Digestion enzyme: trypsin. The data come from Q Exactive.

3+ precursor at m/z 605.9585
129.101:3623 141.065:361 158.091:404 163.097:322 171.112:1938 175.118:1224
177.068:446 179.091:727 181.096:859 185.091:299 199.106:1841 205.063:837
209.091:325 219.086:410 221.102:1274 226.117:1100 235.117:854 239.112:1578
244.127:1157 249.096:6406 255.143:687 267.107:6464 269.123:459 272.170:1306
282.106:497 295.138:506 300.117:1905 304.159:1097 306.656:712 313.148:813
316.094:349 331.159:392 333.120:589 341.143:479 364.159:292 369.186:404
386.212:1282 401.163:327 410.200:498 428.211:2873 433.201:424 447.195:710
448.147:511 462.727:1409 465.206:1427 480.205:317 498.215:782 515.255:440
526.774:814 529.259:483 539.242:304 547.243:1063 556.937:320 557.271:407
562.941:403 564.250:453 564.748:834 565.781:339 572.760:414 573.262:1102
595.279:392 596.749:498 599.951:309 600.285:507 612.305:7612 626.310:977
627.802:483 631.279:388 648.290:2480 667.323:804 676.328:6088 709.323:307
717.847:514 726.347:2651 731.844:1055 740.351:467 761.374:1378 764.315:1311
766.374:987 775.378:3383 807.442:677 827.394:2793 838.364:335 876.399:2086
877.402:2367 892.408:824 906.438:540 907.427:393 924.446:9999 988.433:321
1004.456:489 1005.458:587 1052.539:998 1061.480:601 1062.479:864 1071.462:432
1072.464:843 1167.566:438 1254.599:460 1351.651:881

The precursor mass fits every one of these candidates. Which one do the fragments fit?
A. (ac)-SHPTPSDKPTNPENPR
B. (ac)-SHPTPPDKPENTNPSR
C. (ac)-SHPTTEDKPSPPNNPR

Final answer: A, (ac)-SHPTPSDKPTNPENPR. b and y ions matched in the spectrum: 23 for A, 9 for B and 9 for C.

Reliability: near certain, 99%
Interpreted peaks: 158.091 y1-NH3+, 171.112 int(PT-CO), 175.118 y1+, 181.096 int(PT-H2O), 185.091 int(PS), 199.106 int(PT), 235.117 int(HP), 239.112 a2+, 244.127 int(DK), 249.096 b2-H2O+, 255.143 y2-NH3+, 267.107 b2+, 272.170 y2+, 282.106 int(PSD-H2O), 295.138 int(PTN-H2O), 300.117 int(PSD), 306.656 y5++, 313.148 int(PTN), 331.159 int(SDK), 341.143 int(NPE), 364.159 b3+, 369.186 y3-NH3+, 386.212 y3+, 401.163 int(TPSD), 410.200 int(PTNP), 428.211 int(PSDK), 447.195 b4-H2O+, 462.727 y8++, 465.206 b4+, 498.215 int(PTPSD), 515.255 y4+, 526.774 y9++, 539.242 int(PTNPE), 562.941 y15+++, 595.279 y5-NH3+, 599.951 precursor-H2O+++, 600.285 precursor-NH3+++, 612.305 y5+, 626.310 int(PTPSDK), 627.802 y11++, 631.279 b6-H2O+, 667.323 y12-H2O++, 676.328 y12++, 709.323 y6-NH3+, 717.847 y13-H2O++, 726.347 y6+, 764.315 b7+, 766.374 y14-H2O++, 775.378 y14++, 827.394 y7+, 892.408 b8+, 906.438 y8-H2O+, 907.427 y8-NH3+, 924.446 y8+, 1052.539 y9+, 1167.566 y10+, 1254.599 y11+, 1351.651 y12+
Probably mixed in: M(ox)GQDLTNEER [z=2] - 205.063 b2+, 304.159 y2+, 333.120 b3+, 433.201 y3+, 448.147 b4+, 547.243 y4+, 648.290 y5+, 761.374 y6+, 876.399 y7+, 1004.456 y8+, 1061.480 y9+